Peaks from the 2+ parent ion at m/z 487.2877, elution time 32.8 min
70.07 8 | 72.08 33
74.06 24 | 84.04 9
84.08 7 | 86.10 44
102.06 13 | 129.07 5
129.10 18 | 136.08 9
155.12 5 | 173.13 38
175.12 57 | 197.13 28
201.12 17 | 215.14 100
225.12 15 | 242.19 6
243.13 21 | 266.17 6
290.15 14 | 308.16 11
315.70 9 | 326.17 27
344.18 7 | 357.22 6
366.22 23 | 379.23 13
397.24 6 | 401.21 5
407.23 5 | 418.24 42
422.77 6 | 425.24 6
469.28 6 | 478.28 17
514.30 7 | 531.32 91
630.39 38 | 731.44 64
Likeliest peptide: ELTVLKDR
Match probability: 0.99
Next best: none found
Mass error: +0.5 ppm; Matched intensity: 87%; Bond coverage: 7 of 7; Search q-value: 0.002; Precursor neutral mass: 972.561 Da; Stretches of unproven order: none
Assigned peaks: 72.08 = Imm-V | 74.06 = Imm-T | 84.04 = Imm-E-H2O | 84.08 = Imm-K-NH3 | 86.10 = Imm-L/I | 102.06 = a1 | 173.13 = int. TV-CO | 175.12 = y1 | 201.12 = int. TV | 215.14 = a2 | 225.12 = b2-H2O | 242.19 = int. LK | 243.13 = b2 | 266.17 = y4²⁺ | 290.15 = y2 | 315.70 = y5²⁺ | 326.17 = b3-H2O | 344.18 = b3 | 357.22 = y6-H2O²⁺ | 366.22 = y6²⁺ | 401.21 = y3-NH3 | 418.24 = y3 | 422.77 = y7²⁺ | 425.24 = b4-H2O | 478.28 = p-H2O²⁺ | 514.30 = y4-NH3 | 531.32 = y4 | 630.39 = y5 | 731.44 = y6

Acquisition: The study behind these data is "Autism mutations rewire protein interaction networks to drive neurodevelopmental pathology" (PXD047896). Organism(s): Homo sapiens. Conditions of this sample: method: Orbitrap Fusion Lumos, label-free. The digesting enzyme was trypsin. Fragmentation method: HCD.